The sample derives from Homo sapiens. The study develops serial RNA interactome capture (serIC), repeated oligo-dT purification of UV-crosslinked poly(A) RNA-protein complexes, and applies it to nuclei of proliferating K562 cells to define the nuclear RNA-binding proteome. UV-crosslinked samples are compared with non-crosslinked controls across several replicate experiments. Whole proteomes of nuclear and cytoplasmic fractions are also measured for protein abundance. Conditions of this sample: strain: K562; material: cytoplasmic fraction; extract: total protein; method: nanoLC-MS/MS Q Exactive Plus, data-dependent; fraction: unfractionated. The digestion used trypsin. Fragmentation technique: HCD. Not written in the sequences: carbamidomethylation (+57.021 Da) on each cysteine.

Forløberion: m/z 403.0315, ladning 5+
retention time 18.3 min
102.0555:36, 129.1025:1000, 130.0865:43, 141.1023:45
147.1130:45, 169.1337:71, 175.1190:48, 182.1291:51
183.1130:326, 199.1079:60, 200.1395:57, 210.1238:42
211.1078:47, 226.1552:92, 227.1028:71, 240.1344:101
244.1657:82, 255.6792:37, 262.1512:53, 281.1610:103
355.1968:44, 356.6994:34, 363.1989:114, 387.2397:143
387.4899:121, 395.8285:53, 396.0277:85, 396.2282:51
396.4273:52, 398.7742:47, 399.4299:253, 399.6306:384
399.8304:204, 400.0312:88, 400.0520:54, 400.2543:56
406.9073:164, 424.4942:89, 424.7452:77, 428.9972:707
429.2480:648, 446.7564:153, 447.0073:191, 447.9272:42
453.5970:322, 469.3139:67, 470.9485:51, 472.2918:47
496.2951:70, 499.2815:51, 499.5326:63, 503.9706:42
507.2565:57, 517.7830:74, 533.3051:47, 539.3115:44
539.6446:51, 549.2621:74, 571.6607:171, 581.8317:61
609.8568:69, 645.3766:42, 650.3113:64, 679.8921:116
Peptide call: QVAPEKPVKKQKTGETSR
Est. probability: 99%
Competing matches: none found
PTMs: none; Mass error: -0.5 ppm; Cleavages seen: 11 of 17; Protein match: Activated RNA polymerase II transcriptional coactivator p15 (SUB1, P53999); Position in protein: 30-47; Species: Homo sapiens; Precursor neutral mass: 2010.121 Da; Order not fixed by the main ion series: Q1-A3, P7-V8, K10-K12, G14-E15
Peak annotations: 102.06 (imm(E)), 175.12 (y1), 200.14 (a2), 210.12 (b2-H2O), 211.11 (b2-NH3), 262.15 (y2), 281.16 (b3-H2O), 355.20 (int PEK), 363.20 (y3), 396.23 (b4), 399.43 (precursor-H2O^5), 399.63 (precursor-NH3^5), 399.83 (precursor-NH3^5 isotope), 400.03 (precursor-NH3^5 2nd isotope), 453.60 (y12+++), 496.30 (y13+++), 507.26 (b5-H2O), 517.78 (y9++), 539.31 (y14+++), 539.64 (y14+++ isotope), 549.26 (y5), 571.66 (y15+++), 581.83 (y10++), 650.31 (y6), 679.89 (y12++)